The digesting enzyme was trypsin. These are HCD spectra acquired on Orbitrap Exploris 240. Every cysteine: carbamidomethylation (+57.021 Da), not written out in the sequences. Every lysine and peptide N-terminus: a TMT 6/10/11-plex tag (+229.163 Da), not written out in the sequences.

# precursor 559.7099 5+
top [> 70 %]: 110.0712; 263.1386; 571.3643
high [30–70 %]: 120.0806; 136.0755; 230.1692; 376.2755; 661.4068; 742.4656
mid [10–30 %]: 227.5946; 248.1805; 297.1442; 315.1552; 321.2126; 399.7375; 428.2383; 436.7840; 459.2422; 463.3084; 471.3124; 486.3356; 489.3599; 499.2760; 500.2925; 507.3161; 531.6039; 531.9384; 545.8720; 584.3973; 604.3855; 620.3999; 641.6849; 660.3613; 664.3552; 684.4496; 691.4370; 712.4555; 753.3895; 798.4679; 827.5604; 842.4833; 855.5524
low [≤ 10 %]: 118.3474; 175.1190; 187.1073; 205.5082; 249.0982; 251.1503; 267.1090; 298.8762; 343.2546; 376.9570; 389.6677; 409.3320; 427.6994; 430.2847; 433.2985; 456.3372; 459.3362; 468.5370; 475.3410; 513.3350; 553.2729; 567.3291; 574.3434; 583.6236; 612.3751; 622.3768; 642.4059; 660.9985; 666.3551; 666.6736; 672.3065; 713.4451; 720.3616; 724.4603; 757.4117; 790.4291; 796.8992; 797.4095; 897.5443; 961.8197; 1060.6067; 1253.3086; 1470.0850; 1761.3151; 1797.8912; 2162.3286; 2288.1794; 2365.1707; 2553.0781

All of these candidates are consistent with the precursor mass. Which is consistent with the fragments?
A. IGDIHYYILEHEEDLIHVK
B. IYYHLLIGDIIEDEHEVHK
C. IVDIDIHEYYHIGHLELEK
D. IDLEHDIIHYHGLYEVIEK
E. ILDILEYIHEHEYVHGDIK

Candidate E, ILDILEYIHEHEYVHGDIK. In terms of matched b and y ions, the counts are 3 for A, 5 for B, 3 for C, 3 for D and 16 for E.

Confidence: 0.99
Assignments: 110.0712 -> imm(H), 136.0755 -> imm(Y), 230.1692 -> tag ion, 343.2546 -> b1, 376.2755 -> y1, 399.7375 -> y5^2, 456.3372 -> b2, 489.3599 -> y2, 531.6039 -> y11^3, 531.9384 -> y11^3 13C, 571.3643 -> b3, 604.3855 -> y3, 661.4068 -> y4, 666.3551 -> b14^3, 666.6736 -> y14^3, 684.4496 -> b4, 796.8992 -> y11^2, 798.4679 -> y5, 897.5443 -> y6, 1060.6067 -> y7, 2288.1794 -> b17-H2O